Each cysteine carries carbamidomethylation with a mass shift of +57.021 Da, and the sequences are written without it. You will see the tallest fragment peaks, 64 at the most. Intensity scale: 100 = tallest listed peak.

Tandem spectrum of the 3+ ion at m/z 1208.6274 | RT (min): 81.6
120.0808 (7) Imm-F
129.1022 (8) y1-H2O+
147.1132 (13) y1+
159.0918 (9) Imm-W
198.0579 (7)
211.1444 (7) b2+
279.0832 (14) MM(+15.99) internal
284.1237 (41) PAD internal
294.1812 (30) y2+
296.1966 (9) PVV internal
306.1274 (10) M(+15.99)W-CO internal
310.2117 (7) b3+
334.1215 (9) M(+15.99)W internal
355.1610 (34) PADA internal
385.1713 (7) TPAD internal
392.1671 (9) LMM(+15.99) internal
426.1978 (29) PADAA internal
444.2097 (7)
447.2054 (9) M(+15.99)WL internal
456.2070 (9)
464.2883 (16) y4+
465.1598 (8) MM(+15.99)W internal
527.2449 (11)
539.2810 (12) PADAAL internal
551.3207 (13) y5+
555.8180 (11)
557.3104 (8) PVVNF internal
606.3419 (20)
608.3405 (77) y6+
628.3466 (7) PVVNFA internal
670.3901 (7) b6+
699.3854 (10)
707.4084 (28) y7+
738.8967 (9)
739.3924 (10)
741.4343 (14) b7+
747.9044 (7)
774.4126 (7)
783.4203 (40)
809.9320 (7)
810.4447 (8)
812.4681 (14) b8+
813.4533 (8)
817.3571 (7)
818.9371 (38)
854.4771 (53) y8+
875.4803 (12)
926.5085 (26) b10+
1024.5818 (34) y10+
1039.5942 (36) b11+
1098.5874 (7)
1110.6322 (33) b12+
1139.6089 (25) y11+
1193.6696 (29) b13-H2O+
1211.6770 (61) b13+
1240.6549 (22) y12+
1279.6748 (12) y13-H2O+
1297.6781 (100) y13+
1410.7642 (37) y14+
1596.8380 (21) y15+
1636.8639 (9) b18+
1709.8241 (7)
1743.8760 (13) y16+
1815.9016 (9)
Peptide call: LPVVNFAAGGIATPADAALMM(+15.99)WLGTDGIFVGSGIFK
ID confidence: very likely
Molecular formula: C168H259N39O46S2
Calculated monoisotopic mass: 3622.8568 Da
Explained intensity: 79%
Backbone bonds with an ion: 24 of 35
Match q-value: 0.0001
Observed mass: 3622.860 Da

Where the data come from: Sample details: organism: Metallosphaera javensis; material: whole cells; treatment: none (host monoculture). The enzyme used for digestion was trypsin. MS instrument: Orbitrap Exploris 480 | fragmentation: HCD.